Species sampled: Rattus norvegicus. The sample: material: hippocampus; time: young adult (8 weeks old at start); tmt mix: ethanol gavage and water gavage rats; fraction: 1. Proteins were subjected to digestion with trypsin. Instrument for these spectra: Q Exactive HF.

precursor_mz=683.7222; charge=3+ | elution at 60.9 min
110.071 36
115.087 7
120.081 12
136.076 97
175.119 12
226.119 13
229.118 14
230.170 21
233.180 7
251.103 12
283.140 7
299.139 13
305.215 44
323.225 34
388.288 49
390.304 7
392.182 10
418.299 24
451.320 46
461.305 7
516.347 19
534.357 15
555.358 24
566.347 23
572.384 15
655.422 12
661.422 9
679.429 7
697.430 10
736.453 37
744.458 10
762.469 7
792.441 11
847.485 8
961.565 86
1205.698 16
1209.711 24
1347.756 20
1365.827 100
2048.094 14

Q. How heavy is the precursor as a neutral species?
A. The expression (m/z − 1.00728) × 3 evaluates to 2048.145 Da.

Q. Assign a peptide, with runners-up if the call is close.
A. LDYYTK(tmtpro)PQGLDK(tmtpro)
Conf.: confident

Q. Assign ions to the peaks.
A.
136.076,Imm-Y
229.118,b2
283.140,internal-PQG
305.215,intact tag
392.182,b3
451.320,y1
566.347,y2
661.422,y3-H2O
679.429,y3
736.453,y4
847.485,y5-NH3
961.565,y6